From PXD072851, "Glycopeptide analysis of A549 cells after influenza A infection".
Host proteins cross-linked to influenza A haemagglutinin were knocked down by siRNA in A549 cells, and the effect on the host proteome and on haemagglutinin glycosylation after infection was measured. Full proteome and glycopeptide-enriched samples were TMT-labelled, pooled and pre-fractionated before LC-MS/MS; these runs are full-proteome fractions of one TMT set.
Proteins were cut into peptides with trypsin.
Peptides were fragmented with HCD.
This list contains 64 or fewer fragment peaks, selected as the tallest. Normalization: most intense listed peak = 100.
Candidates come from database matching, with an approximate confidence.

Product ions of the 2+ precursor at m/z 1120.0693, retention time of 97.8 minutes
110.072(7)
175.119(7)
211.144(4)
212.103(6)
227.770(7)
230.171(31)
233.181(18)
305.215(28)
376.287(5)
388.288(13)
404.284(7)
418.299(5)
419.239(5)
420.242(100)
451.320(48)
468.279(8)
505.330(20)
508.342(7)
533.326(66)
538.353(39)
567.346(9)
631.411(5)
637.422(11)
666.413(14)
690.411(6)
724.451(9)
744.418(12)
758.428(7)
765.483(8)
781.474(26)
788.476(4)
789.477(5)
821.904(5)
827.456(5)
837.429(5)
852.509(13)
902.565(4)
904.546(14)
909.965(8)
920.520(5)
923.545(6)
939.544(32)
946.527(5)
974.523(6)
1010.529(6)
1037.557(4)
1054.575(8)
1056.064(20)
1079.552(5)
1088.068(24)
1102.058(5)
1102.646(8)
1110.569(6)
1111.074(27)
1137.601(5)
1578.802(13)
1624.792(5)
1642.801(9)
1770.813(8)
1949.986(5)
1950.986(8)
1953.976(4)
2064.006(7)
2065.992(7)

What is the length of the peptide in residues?
It has 15 residues.

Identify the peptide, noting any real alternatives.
{"(tmtpro)-DIPNM(ox)FM(ox)DSAGSVSK(tmtpro)": "very strong"}

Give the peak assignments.
211.144	int IP
212.103	int PN
305.215	cleaved tag
420.242	b1
451.320	y1
505.330	a2
533.326	b2
538.353	y2
637.422	y3
724.451	y4
744.418	b4
781.474	y5
827.456	b5-CH4SO
852.509	y6
939.544	y7
974.523	b6-CH4SO
1054.575	y8
1088.068	precursor-CH4SO++
1137.601	y9-CH4SO
1642.801	y13-CH4SO
1770.813	b14-H2O

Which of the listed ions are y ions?
y1, y2, y3, y4, y5, y6, y7 and y8.

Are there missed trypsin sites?
Zero missed sites.

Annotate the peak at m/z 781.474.
The peak at m/z 781.474 belongs to y5, i.e. the last 5 residues (GSVSK), charge 1+.